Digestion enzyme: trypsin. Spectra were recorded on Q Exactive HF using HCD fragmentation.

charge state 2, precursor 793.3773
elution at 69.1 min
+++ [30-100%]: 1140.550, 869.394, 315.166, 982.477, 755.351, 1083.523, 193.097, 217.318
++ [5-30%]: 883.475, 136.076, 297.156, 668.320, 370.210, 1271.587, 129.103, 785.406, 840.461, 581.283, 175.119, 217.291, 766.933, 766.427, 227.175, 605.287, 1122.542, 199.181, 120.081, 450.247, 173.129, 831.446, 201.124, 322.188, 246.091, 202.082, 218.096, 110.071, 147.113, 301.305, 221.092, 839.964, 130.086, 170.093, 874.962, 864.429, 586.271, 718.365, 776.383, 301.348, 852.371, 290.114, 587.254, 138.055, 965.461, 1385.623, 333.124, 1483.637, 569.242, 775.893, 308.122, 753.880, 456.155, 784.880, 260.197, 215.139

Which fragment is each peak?
120.081 -> imm F | 173.129 -> a2 | 175.119 -> y1 | 201.124 -> b2 | 202.082 -> internal-SN | 215.139 -> internal-TL | 218.096 -> internal-NM-CO | 246.091 -> internal-NM | 297.156 -> b3-H2O | 315.166 -> b3 | 322.188 -> y2 | 333.124 -> internal-SNM | 450.247 -> y3 | 581.283 -> y4 | 586.271 -> b6-H2O | 587.254 -> b6-NH3 | 668.320 -> y5 | 755.351 -> y6 | 852.371 -> y7-NH3 | 869.394 -> y7 | 982.477 -> y8 | 1083.523 -> y9 | 1122.542 -> y10-H2O | 1140.550 -> y10 | 1271.587 -> y11 | 1385.623 -> y12

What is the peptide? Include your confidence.
LSNMGTLNSSMQFR (99%)

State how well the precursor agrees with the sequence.
Compared with the calculated m/z (793.3767), the error amounts to +0.8 ppm.

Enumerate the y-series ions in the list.
y1, y2, y3, y4, y5, y6, y7, y8, y9, y10, y11 and y12.

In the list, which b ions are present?
b2 and b3.